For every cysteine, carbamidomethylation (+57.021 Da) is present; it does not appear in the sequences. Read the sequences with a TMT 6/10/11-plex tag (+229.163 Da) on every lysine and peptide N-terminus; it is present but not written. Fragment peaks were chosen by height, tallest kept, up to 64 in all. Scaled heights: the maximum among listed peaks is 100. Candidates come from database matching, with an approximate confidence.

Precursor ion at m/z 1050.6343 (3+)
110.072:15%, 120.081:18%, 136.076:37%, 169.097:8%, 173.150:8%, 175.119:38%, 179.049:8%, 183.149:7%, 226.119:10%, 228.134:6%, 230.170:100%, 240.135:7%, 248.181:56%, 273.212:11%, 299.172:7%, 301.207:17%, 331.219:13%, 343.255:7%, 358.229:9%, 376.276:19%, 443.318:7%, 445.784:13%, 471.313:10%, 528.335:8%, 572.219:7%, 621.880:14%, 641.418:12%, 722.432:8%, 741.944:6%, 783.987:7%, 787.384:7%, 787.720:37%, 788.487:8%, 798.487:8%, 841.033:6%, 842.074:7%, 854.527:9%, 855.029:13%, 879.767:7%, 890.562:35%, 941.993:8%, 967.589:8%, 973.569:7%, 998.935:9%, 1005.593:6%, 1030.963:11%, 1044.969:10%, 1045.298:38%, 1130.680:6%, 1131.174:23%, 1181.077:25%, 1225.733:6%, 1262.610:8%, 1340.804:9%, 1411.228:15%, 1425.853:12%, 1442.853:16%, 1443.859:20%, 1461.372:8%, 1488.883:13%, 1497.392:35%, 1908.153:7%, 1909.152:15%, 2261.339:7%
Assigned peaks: [(175.119, "y1"), (890.562, "y6"), (445.784, "y6++"), (1005.593, "y7"), (1442.853, "y11"), (1908.153, "y16"), (301.207, "b1"), (358.229, "b2"), (471.313, "b3"), (528.335, "b4"), (641.418, "b5"), (788.487, "b6"), (973.569, "b8"), (621.880, "b10++"), (854.527, "b15++"), (1130.680, "b20++"), (1225.733, "b10-NH3"), (273.212, "a1"), (443.318, "a3"), (1044.969, "parent-NH3+++"), (228.134, "internal GLG"), (240.135, "internal PAA"), (299.172, "internal ANL"), (120.081, "imm(F)"), (230.170, "tag ion"), (855.029, "b15++ M+1"), (1045.298, "parent-NH3+++ M+1"), (1443.859, "y11 M+1"), (1909.152, "y16 M+1")]
ID: AGLGLFANLRPAAILPQLVDASSLKR - 90%
Formula: C138[13C]8H247N37[15N]2O37; Mass error: -1.4 ppm; Explained intensity: 50%; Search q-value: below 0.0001; Protein: 3-isopropylmalate dehydrogenase (leuB, Q31N34); Stretches of unproven order: A7-N8, L9-R10, P11-L15, P16-V19, A21-K25

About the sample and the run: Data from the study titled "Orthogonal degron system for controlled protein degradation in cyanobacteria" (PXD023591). Taxon: Synechococcus elongatus PCC 7942 = FACHB-805. Sample details: strain: PCC 7942; method: TMT labelling, nanoLC-MS/MS Q Exactive HF-X, HCD DDA; mixed conditions: uninduced, 2 h induced, 4 h induced degron system (3 replicates each). For digestion, trypsin was used.